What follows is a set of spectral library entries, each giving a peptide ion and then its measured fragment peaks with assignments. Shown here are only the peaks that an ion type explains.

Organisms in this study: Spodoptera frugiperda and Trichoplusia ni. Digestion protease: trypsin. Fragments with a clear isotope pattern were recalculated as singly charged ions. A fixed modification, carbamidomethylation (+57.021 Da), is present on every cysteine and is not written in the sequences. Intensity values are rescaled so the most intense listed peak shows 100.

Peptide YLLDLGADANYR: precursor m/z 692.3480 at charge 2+
136.076		42 (imm. Y)
175.119		16 (y1)
249.160		79 (a2)
277.155		57 (b2)
505.262		8 (b4)
523.267		19 (y4)
638.291		7 (y5)
709.323		23 (y6)
766.347		100 (y7)
879.435		48 (y8)
994.466		82 (y9)
1107.538		45 (y10)
1220.636		5 (y11)
Match probability: 99%

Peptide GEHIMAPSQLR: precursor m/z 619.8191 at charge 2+
175.119		3 (y1)
223.156		10 (internal HI-CO)
251.151		7 (internal HI)
306.120		16 (b3-H2O)
324.131		60 (b3)
409.221		7 (a4)
437.213		20 (b4)
526.788		12 (y9 2+)
568.253		3 (b5)
583.323		2 (y5-NH3)
600.346		29 (y5)
639.299		5 (b6)
671.384		30 (y6)
802.425		100 (y7)
915.509		38 (y8)
1238.627		29 (prec)
Match probability: 99%

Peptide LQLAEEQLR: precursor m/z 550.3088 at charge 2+
157.133		3 (internal LA-CO)
158.092		4 (y1-NH3)
173.092		2 (internal AE-CO)
175.119		18 (y1)
185.128		4 (internal LA)
201.087		5 (internal AE)
214.155		8 (a2)
224.139		2 (b2-H2O)
225.123		22 (b2-NH3)
242.150		55 (b2)
258.108		2 (internal EQ)
271.176		3 (y2-NH3)
288.203		4 (y2)
314.169		2 (internal LAE)
330.129		2 (internal AEE)
355.233		5 (b3)
369.140		3 (internal EEQ-H2O)
387.151		2 (internal EEQ)
399.235		3 (y3-NH3)
416.261		10 (y3)
458.187		2 (internal AEEQ)
545.304		20 (y4)
656.339		3 (y5-H2O)
674.346		22 (y5)
728.357		2 (y6-NH3)
745.383		57 (y6)
841.442		4 (y7-NH3)
858.467		100 (y7)
968.515		14 (y8-H2O)
969.498		16 (y8-NH3)
986.527		4 (y8)
Match probability: 99%

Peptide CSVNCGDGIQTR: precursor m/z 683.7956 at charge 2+
133.043		7 (a1)
220.075		18 (a2)
230.060		17 (b2-H2O)
248.070		23 (b2)
329.129		28 (b3-H2O)
347.139		16 (b3)
404.226		7 (y3)
574.334		38 (y5)
689.358		9 (y6)
746.379		36 (y7)
906.411		42 (y8)
1003.424		17 (y9-NH3)
1020.451		100 (y9)
1119.522		32 (y10)
Match probability: 99%

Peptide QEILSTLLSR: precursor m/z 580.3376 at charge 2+
175.119		5 (y1)
230.113		16 (a2)
240.098		23 (b2-H2O)
258.110		18 (b2)
262.152		6 (y2)
353.184		13 (b3-H2O)
354.165		12 (b3-NH3)
371.193		15 (b3)
375.238		4 (y3)
488.320		11 (y4)
589.366		22 (y5)
676.400		100 (y6)
789.484		84 (y7)
902.563		70 (y8)
1031.616		4 (y9)
Match probability: 99%